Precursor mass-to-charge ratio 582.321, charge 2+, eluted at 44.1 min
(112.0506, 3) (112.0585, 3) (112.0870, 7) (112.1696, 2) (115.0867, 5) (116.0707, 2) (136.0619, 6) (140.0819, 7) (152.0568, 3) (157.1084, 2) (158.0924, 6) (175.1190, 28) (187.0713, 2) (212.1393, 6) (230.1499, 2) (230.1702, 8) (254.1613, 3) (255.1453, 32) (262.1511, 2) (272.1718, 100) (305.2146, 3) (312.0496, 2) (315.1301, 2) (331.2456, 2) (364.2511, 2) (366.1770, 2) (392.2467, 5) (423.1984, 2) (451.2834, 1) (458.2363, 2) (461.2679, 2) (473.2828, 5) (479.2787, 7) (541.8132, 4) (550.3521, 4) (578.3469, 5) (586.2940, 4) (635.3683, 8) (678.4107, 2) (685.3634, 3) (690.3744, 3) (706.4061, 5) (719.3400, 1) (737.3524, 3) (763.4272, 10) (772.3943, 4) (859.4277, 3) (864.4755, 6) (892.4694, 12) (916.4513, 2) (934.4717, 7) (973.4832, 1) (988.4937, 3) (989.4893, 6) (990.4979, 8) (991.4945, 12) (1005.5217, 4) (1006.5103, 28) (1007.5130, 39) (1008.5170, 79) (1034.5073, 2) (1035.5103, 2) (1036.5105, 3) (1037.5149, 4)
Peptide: [+304.2071]-SSVGAGEPR
Estimated confidence: 99%
Modified residues: a TMTpro tag on the N-terminus
Formula: C42[13C]7H83N13[15N]2O17
Calculated monoisotopic mass: 1162.6267 Da
Bond coverage: 8 of 8
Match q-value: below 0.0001
Source protein: Host cell factor 1 (HCFC1, P51610)
Location: 1245-1253
Taxon: Homo sapiens
Precursor neutral mass: 1162.627 Da
Stretches of unproven order: none
Ion assignments:
Imm-R-NH3: 112.0870
y1-H2O: 157.1084
y1-NH3: 158.0924
y1: 175.1190
internal-GE: 187.0713
y2-H2O: 254.1613
y2-NH3: 255.1453
y2: 272.1718
tag ion: 305.2146
internal-GAGE: 315.1301
a1: 364.2511
b1: 392.2467
a2: 451.2834
y4: 458.2363
b2-H2O: 461.2679
b2: 479.2787
a3: 550.3521
b3: 578.3469
y6: 586.2940
b4: 635.3683
a5: 678.4107
y7: 685.3634
b5: 706.4061
b6: 763.4272
y8: 772.3943
a7: 864.4755
b7: 892.4694

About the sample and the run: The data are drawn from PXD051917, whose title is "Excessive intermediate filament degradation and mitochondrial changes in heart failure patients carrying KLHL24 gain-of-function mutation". Taxonomy: Homo sapiens. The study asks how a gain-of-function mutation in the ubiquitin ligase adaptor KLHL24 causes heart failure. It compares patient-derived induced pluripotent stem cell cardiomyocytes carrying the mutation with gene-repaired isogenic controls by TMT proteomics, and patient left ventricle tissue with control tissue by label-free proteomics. The protein sample was treated with trypsin for digestion. Fragment spectra were generated by HCD and measured on Orbitrap Exploris 480.